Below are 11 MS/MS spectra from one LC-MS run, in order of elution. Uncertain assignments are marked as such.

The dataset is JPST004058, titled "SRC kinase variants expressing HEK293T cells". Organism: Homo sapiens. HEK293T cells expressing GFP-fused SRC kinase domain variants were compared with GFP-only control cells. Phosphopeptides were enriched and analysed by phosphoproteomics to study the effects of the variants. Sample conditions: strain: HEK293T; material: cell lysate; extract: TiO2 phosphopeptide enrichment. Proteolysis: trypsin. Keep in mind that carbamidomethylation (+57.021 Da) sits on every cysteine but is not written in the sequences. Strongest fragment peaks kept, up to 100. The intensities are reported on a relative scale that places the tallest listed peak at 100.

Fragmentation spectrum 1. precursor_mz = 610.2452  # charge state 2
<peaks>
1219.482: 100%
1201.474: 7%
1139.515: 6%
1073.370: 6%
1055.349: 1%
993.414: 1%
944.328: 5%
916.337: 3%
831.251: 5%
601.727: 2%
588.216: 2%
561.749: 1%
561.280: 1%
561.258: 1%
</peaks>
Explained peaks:
b4: 588.216
b5 +Y[Phospho]: 831.251
b6 +L: 944.328
b7 +E: 1073.370
b7-18: 1055.349
a6: 916.337
parent-98(2+): 561.258
parent-17(2+): 601.727
parent: 1219.482
Peptide: SRY[Phospho]TY[Phospho]LEK - 95%
Error: +2.9 ppm; Matched intensity: 88%

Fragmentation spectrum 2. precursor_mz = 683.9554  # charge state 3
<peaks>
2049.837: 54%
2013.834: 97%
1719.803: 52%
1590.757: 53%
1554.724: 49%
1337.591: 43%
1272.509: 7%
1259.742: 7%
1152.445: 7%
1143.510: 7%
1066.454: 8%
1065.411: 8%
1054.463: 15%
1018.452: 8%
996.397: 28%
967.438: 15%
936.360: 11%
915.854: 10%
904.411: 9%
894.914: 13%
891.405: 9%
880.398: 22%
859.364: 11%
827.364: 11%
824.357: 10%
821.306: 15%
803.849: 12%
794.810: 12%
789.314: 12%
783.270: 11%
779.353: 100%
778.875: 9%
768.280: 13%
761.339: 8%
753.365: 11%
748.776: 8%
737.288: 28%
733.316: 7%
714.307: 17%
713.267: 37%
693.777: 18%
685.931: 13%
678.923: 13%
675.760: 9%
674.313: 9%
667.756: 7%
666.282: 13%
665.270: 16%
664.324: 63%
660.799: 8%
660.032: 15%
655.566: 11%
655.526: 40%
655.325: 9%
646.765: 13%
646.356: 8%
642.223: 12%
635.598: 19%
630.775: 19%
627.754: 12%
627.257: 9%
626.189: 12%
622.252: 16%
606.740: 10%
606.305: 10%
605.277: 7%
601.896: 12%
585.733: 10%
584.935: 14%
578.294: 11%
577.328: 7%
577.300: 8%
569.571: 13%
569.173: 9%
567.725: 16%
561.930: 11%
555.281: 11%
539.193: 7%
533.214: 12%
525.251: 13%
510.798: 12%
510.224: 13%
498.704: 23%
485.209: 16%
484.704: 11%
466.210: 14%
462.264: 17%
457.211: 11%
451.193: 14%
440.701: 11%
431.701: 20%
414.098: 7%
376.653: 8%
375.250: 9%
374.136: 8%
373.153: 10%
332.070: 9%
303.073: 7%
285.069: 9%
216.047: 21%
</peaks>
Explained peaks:
y4: 462.264
y5 +D: 577.300
y6 +S: 664.324
y7 +D: 779.353
y8 +T: 880.398
y8(2+): 440.701
y9 +S: 967.438
y10 +S: 1054.463
y12 +PW: 1337.591
y14 +PR: 1590.757
y15 +E: 1719.803
b5: 713.267
b7 +PW: 996.397
b7(2+): 498.704
b9(2+) +SS: 585.733
b11(2+) +TD: 693.777
b12(2+) +S: 737.288
b13(2+) +D: 794.810
y7-18: 761.339
y8-18(2+): 431.701
y12-17(2+): 660.799
y16-18(2+): 894.914
b8-18: 1065.411
b8-18(2+): 533.214
b9-18: 1152.445
b10-18(2+): 627.257
b10-17(2+): 627.754
a2: 303.073
Peptide: Y[Phospho]SEPRPWSSTDSDSSLR - 80% / YS[Phospho]EPRPWSSTDSDSSLR - 15%
The doubt is over which residue is modified.

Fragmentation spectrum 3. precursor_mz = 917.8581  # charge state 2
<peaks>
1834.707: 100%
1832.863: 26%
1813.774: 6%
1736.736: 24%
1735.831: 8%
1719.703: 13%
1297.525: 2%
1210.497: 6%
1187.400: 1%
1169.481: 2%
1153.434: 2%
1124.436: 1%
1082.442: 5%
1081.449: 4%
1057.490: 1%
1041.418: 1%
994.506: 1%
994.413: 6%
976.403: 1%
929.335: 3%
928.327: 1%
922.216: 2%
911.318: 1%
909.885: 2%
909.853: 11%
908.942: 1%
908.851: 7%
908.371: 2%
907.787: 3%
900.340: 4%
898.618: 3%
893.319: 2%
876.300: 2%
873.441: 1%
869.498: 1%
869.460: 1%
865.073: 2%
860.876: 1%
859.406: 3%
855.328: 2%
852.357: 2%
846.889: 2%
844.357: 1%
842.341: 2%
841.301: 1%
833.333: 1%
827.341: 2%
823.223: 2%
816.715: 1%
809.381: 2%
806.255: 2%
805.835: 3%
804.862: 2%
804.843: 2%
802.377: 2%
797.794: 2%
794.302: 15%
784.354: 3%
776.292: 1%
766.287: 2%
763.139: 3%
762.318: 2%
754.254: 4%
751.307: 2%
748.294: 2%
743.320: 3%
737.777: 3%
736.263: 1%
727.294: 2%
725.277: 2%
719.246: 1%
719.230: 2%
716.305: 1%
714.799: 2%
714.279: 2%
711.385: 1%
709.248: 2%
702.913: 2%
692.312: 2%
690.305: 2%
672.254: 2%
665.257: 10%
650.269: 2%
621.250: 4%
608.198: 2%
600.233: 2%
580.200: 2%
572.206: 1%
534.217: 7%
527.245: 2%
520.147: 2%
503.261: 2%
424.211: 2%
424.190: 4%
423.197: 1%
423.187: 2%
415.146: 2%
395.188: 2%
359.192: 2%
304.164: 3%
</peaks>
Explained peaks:
y2 +ER: 304.164
y4 +DD: 534.217
y5 +M: 665.257
y6 +E: 794.302
y8 +SL: 994.413
y9 +S: 1081.449
y10 +E: 1210.497
y11 +S: 1297.525
b7: 841.301
b8 +S: 928.327
b9 +L: 1041.418
y6-18: 776.292
y8-18: 976.403
y13-98(2+): 748.294
y14-98(2+): 804.843
b5-98: 527.245
b5-17: 608.198
b6-18: 736.263
b7-98: 743.320
b10-17: 1153.434
a8: 900.340
parent-18(2+): 908.851
parent: 1834.707
Peptide: QLS[Phospho]ESESSLEMDDER - 95% / QLSES[Phospho]ESSLEMDDER - 5%
The doubt is over which residue is modified.
Error: +2.2 ppm; Matched intensity: 45%

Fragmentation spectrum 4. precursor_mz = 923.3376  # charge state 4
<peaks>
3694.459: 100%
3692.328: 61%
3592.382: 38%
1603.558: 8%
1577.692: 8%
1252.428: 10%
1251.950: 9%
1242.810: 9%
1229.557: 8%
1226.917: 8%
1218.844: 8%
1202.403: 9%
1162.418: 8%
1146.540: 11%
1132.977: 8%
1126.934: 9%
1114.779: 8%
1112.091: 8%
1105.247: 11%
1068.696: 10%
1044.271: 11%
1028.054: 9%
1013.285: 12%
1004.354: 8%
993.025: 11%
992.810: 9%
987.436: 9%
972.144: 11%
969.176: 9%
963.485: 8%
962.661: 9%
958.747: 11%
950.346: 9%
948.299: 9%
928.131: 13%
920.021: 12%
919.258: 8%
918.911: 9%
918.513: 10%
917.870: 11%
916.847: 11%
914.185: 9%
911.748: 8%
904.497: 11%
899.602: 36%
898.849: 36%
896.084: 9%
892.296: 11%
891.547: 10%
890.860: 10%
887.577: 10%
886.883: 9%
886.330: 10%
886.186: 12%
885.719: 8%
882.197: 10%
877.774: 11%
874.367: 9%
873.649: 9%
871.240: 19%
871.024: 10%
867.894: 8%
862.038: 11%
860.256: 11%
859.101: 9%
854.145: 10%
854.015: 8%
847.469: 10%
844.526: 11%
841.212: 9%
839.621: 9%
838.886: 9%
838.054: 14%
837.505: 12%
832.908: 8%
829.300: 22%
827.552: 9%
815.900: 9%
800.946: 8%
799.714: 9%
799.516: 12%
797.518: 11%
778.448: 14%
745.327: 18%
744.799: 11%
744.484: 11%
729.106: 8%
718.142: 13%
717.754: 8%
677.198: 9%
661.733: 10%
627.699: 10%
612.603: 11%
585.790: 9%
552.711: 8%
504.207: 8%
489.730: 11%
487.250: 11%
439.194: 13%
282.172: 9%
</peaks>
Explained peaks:
y5: 487.250
y7 +EE: 745.327
y8 +E: 874.367
y19(2+): 1162.418
y20(2+) +E: 1226.917
b21(2+): 1251.950
b26(3+): 1068.696
y14-18: 1603.558
parent-98(4+): 898.849
Peptide: DDEAHLQEDQGEEECFHDCSAS[Phospho]FEEEPGADK - 50% / DDEAHLQEDQGEEECFHDCS[Phospho]ASFEEEPGADK - 10% / another sequence or form - 40%
The doubt is over which residue is modified.

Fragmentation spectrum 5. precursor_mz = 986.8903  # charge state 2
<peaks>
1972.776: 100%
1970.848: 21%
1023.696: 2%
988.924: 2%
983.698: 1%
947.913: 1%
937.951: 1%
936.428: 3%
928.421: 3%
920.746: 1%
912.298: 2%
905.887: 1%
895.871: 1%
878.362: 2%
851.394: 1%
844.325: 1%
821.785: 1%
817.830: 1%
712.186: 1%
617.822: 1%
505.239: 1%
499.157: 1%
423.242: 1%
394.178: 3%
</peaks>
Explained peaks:
y3 +SCK: 394.178
b7: 912.298
parent: 1972.776
Peptide: S[Phospho]LNYCGHIYT[Phospho]PISCK - 15% / SLNY[Phospho]CGHIY[Phospho]TPISCK - 15% / SLNY[Phospho]CGHIYT[Phospho]PISCK - 10% / S[Phospho]LNYCGHIY[Phospho]TPISCK - 10% / another sequence or form - 50%
The doubt is over which residue is modified.

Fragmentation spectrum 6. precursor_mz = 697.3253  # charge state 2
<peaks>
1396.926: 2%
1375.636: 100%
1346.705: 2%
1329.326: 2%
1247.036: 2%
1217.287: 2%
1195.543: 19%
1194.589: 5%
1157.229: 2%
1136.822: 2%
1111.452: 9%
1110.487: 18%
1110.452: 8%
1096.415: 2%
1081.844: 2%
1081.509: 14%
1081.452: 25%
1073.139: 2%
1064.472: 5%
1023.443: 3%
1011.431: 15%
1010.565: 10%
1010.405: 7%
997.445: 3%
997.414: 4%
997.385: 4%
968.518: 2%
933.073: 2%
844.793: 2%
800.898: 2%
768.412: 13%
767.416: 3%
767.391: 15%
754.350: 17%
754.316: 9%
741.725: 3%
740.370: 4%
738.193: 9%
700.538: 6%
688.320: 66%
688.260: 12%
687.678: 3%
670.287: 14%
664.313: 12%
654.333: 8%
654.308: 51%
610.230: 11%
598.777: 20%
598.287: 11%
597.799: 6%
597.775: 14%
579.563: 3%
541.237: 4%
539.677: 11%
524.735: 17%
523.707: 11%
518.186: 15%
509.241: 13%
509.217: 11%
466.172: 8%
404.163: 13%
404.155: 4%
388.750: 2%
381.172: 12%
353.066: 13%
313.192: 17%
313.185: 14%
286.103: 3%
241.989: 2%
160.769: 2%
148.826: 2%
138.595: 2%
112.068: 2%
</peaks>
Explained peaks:
y5: 654.308
y6 +L: 767.391
y7 +Y[Phospho]: 1010.405
y8 +A: 1081.452
y8(2+): 541.237
y9(2+) +L: 597.775
b3 +QAL: 313.185
b8: 997.445
b5-17: 610.230
parent-18(2+): 688.320
Peptide: QALAY[Phospho]LEQSYK - 98%
Error: +2.4 ppm; Matched intensity: 28%

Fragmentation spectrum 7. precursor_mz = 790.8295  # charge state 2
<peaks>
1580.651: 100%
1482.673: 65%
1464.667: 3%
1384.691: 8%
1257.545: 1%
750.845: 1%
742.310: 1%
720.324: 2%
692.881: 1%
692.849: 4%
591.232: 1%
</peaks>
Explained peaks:
y11: 1257.545
b5-98: 591.232
parent: 1580.651
Peptide: S[Phospho]RPTS[Phospho]FADELAAR - 45% / S[Phospho]RPT[Phospho]SFADELAAR - 15% / another sequence or form - 40%
The doubt is over which residue is modified.

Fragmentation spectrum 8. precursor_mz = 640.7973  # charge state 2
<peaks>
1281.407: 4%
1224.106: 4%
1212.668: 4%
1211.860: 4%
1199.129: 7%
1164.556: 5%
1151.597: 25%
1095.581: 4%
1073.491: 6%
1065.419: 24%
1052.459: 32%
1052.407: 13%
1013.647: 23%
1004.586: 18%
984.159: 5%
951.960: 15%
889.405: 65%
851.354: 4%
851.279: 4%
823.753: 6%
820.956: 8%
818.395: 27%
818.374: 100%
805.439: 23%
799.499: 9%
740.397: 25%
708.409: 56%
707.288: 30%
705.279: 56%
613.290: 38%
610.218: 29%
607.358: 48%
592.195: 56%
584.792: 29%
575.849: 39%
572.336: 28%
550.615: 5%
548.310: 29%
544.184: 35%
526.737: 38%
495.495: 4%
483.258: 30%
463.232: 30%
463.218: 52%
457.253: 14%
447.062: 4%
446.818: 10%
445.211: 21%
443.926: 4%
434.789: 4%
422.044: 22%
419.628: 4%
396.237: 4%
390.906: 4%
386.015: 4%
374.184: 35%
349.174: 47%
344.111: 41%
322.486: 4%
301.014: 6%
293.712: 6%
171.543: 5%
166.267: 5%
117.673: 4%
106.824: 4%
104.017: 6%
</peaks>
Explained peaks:
y3 +SDK: 349.174
y4 +Y[Phospho]: 592.195
y5 +L: 705.279
y6 +L: 818.374
y7 +A: 889.405
y7(2+): 445.211
y8 +Y: 1052.459
y8(2+): 526.737
b4: 463.218
Peptide: EVYALLY[Phospho]SDK - 99%
Error: +4.9 ppm; Matched intensity: 34%

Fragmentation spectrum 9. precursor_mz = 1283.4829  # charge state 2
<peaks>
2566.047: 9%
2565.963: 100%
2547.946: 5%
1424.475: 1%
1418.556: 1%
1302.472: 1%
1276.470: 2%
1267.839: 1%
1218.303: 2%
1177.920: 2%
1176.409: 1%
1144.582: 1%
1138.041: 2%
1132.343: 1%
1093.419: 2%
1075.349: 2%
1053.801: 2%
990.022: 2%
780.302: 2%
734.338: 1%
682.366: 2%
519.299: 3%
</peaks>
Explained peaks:
y4: 519.299
y5 +Y: 682.366
y18(2+): 1176.409
b6: 734.338
b11: 1424.475
parent: 2565.963
Peptide: TIDQFEY[Phospho]DGCDNCDAYLQMK - 90%
Error: -0.9 ppm; Matched intensity: 74%

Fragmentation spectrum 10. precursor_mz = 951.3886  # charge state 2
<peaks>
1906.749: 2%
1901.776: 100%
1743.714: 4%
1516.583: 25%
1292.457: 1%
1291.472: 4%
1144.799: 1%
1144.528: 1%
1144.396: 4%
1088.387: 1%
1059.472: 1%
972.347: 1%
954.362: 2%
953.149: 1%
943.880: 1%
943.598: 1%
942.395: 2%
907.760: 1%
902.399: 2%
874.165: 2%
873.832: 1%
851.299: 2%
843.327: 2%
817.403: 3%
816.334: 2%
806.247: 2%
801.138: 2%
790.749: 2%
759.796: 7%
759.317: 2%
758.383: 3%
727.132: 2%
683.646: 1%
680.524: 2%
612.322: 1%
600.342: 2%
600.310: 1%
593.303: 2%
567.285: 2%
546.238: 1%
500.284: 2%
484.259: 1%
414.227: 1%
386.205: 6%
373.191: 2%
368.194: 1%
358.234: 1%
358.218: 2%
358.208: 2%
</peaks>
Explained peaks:
y6: 972.347
y8 +GD: 1144.396
y9 +F: 1291.472
y11 +PQ: 1516.583
y14 +GGL: 1743.714
b5: 386.205
b8 +PQF: 758.383
b11 +GDE: 1059.472
b5-18: 368.194
b7-18: 593.303
a5: 358.208
parent-98(2+): 902.399
parent-18(2+): 942.395
parent: 1901.776
Peptide: ASGGLPQFGDEY[Phospho]DFYR - 55% / ASGGLPQFGDEYDFY[Phospho]R - 35%
The doubt is over which residue is modified.

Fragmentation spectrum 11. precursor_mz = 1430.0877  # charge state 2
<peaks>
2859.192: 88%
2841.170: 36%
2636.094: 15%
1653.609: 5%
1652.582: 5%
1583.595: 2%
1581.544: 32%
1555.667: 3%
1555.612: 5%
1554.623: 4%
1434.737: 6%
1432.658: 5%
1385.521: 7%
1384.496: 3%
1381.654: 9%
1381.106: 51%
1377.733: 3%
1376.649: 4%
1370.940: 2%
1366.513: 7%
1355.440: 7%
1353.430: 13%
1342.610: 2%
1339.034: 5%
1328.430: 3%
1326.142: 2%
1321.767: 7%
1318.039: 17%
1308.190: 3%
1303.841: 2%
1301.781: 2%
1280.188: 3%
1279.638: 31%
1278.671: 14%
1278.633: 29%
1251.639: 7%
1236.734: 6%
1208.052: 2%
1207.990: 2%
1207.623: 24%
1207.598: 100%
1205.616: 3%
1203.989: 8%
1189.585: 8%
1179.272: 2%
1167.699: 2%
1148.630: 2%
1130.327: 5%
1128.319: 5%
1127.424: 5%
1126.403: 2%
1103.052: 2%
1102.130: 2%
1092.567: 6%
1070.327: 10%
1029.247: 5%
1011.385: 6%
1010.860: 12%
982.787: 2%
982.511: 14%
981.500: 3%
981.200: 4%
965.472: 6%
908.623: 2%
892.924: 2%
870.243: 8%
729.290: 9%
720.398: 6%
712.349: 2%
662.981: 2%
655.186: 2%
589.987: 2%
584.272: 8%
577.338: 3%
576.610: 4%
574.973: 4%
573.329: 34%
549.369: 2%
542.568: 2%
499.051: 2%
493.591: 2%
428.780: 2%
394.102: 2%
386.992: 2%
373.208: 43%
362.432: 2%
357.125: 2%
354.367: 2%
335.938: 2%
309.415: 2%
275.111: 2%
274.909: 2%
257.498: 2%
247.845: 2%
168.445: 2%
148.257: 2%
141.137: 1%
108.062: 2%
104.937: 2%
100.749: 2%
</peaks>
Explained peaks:
y3 +PEK: 373.208
y5 +SL: 573.329
y6 +F: 720.398
y8 +NF: 981.500
y10 +PE: 1207.598
y11 +A: 1278.633
y22(2+): 1318.039
b11: 1353.430
b13 +EV: 1581.544
b14 +A: 1652.582
y10-18: 1189.585
b9-98: 1011.385
b10-98: 1126.403
b12-98: 1384.496
parent-98(2+): 1381.106
y11 iso1: 1279.638
Peptide: [Gln->pyro-Glu]-QITQEEDDS[Phospho]DEEVAPENFFSLPEK - 75% / [Gln->pyro-Glu]-QIT[Phospho]QEEDDSDEEVAPENFFSLPEK - 10%
The doubt is over which residue is modified.